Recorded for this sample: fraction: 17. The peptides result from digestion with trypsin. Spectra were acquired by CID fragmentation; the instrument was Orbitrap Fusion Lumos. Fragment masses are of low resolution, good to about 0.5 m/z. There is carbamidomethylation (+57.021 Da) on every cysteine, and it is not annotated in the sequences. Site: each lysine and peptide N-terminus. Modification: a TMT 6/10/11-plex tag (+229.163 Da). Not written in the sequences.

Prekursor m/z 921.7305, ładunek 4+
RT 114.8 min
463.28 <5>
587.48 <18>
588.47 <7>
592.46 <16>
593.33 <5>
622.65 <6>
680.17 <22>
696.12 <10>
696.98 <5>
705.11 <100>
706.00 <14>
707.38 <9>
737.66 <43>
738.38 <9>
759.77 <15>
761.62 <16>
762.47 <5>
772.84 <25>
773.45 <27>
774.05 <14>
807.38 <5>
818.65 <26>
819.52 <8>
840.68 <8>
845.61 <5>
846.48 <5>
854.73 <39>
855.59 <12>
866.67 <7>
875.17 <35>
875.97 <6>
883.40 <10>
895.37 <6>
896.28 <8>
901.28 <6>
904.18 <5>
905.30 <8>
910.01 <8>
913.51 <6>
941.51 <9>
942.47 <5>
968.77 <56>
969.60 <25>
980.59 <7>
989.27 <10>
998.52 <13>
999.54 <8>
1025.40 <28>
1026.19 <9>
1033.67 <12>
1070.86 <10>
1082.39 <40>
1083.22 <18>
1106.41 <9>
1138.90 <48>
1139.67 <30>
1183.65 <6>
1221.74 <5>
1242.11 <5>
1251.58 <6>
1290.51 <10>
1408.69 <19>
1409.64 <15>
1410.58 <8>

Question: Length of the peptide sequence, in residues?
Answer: 27 residues in total.

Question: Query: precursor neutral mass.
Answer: That works out to 3682.893 Da: (m/z − 1.00728) × 4.

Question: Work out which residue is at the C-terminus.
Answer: That is lysine (K).

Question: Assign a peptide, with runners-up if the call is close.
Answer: KPPMMSIDDAYEVLNLPQGQGPHDESK
Probability correct: 0.99

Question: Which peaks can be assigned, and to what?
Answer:
463.28 → y2
587.48 → b1
588.47 → b1 13C
592.46 → y3
593.33 → y3 13C
622.65 → b7^2+
680.17 → b8^2+
705.11 → y11^2+
707.38 → y4
737.66 → b9^2+
761.62 → y12^2+
772.84 → b10^2+
818.65 → y13^2+
854.73 → b11^2+
875.17 → y14^2+
941.51 → y6
942.47 → y6 13C
968.77 → b13^2+ or y24^3+
989.27 → y16^2+
998.52 → y7
999.54 → y7 13C
1025.40 → b14^2+
1070.86 → y17^2+
1082.39 → b15^2+
1106.41 → y18^2+
1138.90 → b16^2+
1183.65 → y9
1408.69 → y11
1409.64 → y11 13C

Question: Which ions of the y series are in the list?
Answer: y2, y3, y4, y6, y7, y9, y11, y12, y13, y14, y16, y17 and y18.

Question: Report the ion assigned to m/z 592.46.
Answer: At m/z 592.46: y3, corresponding to the last 3 residues (ESK), charge 1+.

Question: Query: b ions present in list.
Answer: b1, b7, b8, b9, b10, b11, b14, b15 and b16.

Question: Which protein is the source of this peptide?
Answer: DnaJ homolog subfamily C member 13 (DNAJC13, O75165), residues 1293 to 1319.